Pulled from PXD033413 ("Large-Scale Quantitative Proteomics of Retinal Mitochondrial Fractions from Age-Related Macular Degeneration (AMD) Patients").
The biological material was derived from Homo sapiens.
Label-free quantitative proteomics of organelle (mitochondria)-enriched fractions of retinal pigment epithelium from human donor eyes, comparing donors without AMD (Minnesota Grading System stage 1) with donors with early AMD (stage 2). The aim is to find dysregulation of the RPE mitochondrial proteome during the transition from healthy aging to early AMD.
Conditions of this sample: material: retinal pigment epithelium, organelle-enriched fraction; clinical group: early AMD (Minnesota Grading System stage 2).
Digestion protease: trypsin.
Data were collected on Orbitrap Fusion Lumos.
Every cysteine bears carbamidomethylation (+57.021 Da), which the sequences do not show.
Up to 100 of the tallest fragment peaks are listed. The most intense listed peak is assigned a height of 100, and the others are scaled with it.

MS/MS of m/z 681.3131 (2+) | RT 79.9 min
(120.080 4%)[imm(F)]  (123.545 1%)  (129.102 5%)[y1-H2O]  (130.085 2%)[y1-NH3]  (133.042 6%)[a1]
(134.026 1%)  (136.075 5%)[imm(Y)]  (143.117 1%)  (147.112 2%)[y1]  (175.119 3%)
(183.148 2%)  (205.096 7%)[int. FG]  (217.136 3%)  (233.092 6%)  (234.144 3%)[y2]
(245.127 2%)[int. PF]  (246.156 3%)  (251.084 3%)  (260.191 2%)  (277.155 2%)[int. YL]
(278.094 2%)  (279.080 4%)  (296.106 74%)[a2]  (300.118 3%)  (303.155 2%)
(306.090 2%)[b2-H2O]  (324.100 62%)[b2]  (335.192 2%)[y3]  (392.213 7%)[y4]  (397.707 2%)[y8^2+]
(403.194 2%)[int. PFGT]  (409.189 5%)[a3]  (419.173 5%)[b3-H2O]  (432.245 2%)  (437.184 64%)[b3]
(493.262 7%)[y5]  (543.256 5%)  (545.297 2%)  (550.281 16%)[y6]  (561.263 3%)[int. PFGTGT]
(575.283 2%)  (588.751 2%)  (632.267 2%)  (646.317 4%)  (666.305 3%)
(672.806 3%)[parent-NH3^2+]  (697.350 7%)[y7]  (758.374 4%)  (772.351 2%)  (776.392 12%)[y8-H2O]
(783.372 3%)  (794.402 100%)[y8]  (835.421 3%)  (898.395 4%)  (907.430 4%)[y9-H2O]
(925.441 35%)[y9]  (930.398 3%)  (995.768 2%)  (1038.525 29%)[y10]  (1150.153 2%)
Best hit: CYLMPFGTGTSK [near certain, 99%]
PTMs: only the fixed ones; Formula: C60H92N14O18S2; Theoretical neutral mass: 1360.6155 Da; Backbone bonds with an ion: 10 of 11; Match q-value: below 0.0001; Protein: Cytochrome P450 7B1 (CYP7B1, O75881); Taxon: Homo sapiens; Measured neutral mass: 1360.612 Da